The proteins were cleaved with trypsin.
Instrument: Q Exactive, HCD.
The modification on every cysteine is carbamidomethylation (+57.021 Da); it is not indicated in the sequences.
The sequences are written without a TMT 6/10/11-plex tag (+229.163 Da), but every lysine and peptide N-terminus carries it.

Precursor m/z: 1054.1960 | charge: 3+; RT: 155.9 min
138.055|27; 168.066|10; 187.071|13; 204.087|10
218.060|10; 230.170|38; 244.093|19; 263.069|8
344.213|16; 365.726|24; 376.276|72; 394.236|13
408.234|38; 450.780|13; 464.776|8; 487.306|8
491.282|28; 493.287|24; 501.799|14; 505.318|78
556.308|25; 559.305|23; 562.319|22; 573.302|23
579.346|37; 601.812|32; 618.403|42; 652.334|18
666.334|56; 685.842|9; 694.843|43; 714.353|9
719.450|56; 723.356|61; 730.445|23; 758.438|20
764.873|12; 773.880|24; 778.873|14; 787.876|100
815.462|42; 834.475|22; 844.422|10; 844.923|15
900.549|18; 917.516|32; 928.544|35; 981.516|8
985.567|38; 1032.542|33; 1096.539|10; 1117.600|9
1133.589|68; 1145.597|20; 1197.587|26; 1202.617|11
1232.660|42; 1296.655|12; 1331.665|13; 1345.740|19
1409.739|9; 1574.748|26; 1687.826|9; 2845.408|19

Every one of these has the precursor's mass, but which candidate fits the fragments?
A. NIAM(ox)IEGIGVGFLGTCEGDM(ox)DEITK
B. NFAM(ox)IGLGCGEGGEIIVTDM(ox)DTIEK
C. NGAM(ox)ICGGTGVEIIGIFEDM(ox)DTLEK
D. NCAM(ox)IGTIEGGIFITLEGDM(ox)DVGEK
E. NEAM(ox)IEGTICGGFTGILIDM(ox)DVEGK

B (NFAM(ox)IGLGCGEGGEIIVTDM(ox)DTIEK). Series b and y, matched ions: 6 for A, 13 for B, 8 for C, 3 for D and 2 for E.

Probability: 99%
Ion assignments: 376.276 [y1 +K]; 505.318 [y2 +E]; 618.403 [y3 +I]; 719.450 [y4 +T]; 834.475 [y5 +D]; 981.516 [y6 +M(ox)]; 1096.539 [y7 +D]; 1197.587 [y8 +T]; 1296.655 [y9 +V]; 1409.739 [y10 +I]; 344.213 [b1 +N]; 491.282 [b2 +F]; 562.319 [b3 +A]; 487.306 [y2-H2O]; 917.516 [y6-CH4SO]; 1133.589 [y8-CH4SO]; 1232.660 [y9-CH4SO]; 1345.740 [y10-CH4SO]; 758.438 [b5-CH4SO]; 815.462 [b6-CH4SO]; 928.544 [b7-CH4SO]; 985.567 [b8-CH4SO]; 1032.542 [b8-NH3]; 1145.597 [b9-CH4SO]; 1202.617 [b10-CH4SO]; 1331.665 [b11-CH4SO]; 1574.748 [b14-CH4SO]; 1687.826 [b15-CH4SO]; 244.093 [GEG internal]; 230.170 [intact tag]